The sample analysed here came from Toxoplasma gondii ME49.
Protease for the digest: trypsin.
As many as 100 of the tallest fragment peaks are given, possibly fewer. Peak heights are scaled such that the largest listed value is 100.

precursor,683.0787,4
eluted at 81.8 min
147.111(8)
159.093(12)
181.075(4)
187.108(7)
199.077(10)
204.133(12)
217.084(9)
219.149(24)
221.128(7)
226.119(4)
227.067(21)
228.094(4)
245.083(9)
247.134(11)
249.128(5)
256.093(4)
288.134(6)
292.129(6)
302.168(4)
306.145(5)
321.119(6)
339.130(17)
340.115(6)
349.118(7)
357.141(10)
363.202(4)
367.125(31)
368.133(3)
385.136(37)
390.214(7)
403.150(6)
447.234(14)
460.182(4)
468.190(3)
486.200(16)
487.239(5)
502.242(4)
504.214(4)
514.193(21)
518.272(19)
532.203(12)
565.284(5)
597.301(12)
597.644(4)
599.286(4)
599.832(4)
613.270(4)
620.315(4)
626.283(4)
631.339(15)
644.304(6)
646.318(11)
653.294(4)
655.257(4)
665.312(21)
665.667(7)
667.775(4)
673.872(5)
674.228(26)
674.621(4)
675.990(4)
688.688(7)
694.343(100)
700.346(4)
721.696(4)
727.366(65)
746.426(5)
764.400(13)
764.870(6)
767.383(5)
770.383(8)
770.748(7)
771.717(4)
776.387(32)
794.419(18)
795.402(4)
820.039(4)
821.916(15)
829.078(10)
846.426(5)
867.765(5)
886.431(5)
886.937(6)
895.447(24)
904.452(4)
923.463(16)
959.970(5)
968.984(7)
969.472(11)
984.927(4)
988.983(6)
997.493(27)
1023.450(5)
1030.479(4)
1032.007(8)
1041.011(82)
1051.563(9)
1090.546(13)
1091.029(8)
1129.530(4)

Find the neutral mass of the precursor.
Computed: 2728.286 Da. Method: (m/z − 1.00728) × 4.

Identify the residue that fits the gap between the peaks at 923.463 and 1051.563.
Gap of 128.100 observed, consistent with residue mass 128.095 for lysine (K).

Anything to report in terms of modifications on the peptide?
No, nothing to report.

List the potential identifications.
1) EDGTFVSGFFDKNSFKEYLAGWGK, confident

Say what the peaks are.
y1+ = 147.111, imm(W) = 159.093, y2-NH3+ = 187.108, y2+ = 204.133, a2+ = 217.084, b2-H2O+ = 227.067, int(GTF-H2O) = 288.134, int(SGF) = 292.129, int(GTF) = 306.145, int(SFK) = 363.202, b4-H2O+ = 385.136, y3+ = 390.214, b4+ = 403.150, y4+ = 447.234, y5+ = 518.272, b5-H2O+ = 532.203, y15+++ = 597.301, y16+++ = 646.318, y18+++ = 694.343, y19+++ = 727.366, y13++ = 764.400, y20+++ = 776.387, y7+ = 794.419, y14++ = 821.916, y22+++ = 829.078, y15-NH3++ = 886.937, y15++ = 895.447, y8+ = 923.463, y16-H2O++ = 959.970, y16++ = 968.984, y17-NH3++ = 988.983, y17++ = 997.493, y18-H2O++ = 1032.007, y18++ = 1041.011, y9+ = 1051.563, y19++ = 1090.546

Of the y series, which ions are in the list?
y1, y2, y3, y4, y5, y7, y8, y9, y13, y14, y15, y16, y17, y18, y19, y20 and y22.

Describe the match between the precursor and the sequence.
Error +1.7 ppm vs. calculated m/z 683.0775.

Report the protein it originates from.
Acetyl-CoA carboxylase ACC1 (ACC1, S8FE00), residues 2240 to 2263.